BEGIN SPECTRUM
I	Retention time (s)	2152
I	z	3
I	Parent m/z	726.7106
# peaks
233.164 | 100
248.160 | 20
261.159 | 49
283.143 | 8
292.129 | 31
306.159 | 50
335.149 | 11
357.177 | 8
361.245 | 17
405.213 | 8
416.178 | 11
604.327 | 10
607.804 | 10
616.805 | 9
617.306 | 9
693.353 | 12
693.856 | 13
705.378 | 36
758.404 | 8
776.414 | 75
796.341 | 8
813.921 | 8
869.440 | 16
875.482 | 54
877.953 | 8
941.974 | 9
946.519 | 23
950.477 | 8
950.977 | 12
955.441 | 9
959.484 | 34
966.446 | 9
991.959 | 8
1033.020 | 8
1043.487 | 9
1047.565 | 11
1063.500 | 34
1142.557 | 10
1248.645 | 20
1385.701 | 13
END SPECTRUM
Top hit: LFYQLQHSNTAVATNELTK
ID confidence: 0.99
Elemental formula: C97H152N26O31
Precursor mass error: -0.8 ppm
Matched intensity: 80%
Cleavages seen: 14 of 18
Source protein: ubiquitinyl hydrolase 1 (CTHT_0061210, G0SF90)
Position in protein: 303-321
Order not shown by the fragments: L5-Q6, S8-N9, N15-E16, T18-K19
Fragment ions:
| m/z | ion |
|---|---|
| 233.16 | a2 |
| 248.16 | y2 |
| 261.16 | b2 |
| 292.13 | int YQ |
| 357.18 | int NEL |
| 361.25 | y3 |
| 405.21 | int YQL |
| 416.18 | int ATNE |
| 604.33 | y5 |
| 607.80 | b10-H2O^2 |
| 616.81 | b10^2 |
| 617.31 | b10^2 M+1 |
| 693.35 | y13^2 |
| 693.86 | y13^2 M+1 |
| 705.38 | y6 |
| 758.40 | y7-H2O |
| 776.41 | y7 |
| 813.92 | y15^2 |
| 869.44 | y16-NH3^2 |
| 875.48 | y8 |
| 877.95 | y16^2 |
| 946.52 | y9 |
| 950.48 | y17-H2O^2 |
| 950.98 | y17-NH3^2 |
| 959.48 | y17^2 |
| 1033.02 | y18^2 |
| 1047.57 | y10 |
| 1248.65 | y12 |
| 1385.70 | y13 |

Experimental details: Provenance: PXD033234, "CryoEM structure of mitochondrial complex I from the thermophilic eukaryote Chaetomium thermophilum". Biological source: Thermochaetoides thermophila. Sample details: material: purified mitochondrial complex I. Peptides were generated by digestion with trypsin. The spectra come from Orbitrap Fusion Lumos, and fragmentation was by HCD.